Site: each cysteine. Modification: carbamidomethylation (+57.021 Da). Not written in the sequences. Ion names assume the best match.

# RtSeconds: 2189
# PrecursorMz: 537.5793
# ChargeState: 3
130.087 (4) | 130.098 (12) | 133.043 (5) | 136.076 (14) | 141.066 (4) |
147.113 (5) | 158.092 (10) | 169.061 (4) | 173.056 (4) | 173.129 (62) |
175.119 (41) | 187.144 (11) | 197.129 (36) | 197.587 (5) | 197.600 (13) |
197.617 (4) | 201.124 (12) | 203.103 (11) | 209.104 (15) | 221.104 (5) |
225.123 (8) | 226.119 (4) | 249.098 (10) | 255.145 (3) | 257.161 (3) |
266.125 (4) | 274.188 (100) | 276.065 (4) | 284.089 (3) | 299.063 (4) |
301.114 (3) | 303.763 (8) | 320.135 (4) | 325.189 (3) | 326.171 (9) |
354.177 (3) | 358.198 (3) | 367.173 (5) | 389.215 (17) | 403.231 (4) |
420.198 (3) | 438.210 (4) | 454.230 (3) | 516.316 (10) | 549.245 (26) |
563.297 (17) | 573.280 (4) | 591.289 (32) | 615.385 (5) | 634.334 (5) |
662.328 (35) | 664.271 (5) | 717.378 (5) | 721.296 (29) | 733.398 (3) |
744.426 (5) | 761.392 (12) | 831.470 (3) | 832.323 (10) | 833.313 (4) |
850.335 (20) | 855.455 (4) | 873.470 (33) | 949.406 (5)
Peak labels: 175.12 (y1 +R), 274.19 (y2 +V), 389.22 (y3 +D), 549.25 (y4 +C), 664.27 (y5 +D), 721.30 (y6 +G), 850.34 (y7 +E), 949.41 (y8 +V), 225.12 (b2 +[Gln->pyro-Glu]-QL), 326.17 (b3 +T), 454.23 (b4 +Q), 591.29 (b5 +H), 662.33 (b6 +A), 761.39 (b7 +V), 158.09 (y1-NH3), 257.16 (y2-NH3), 832.32 (y7-H2O), 833.31 (y7-NH3), 573.28 (b5-H2O), 197.13 (a2), 563.30 (a5), 634.33 (a6), 733.40 (a7), 173.06 (int GD), 209.10 (int HA), 266.13 (int QH), 276.07 (int DC), 367.17 (int TQH), 438.21 (int TQHA), 133.04 (imm(C(cam)))
Suggested sequence: [Gln->pyro-Glu]-QLTQHAVEGDCDVR, 99%
Monoisotopic mass: 1609.7155 Da
Residues the ladder does not order: Q1-L2

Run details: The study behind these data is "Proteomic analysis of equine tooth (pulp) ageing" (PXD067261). Sample origin: Equus caballus. The sample: material: dental pulp of cheek tooth; extract: guanidine hydrochloride extract. The proteins had been digested by trypsin. Measured on Q Exactive HF.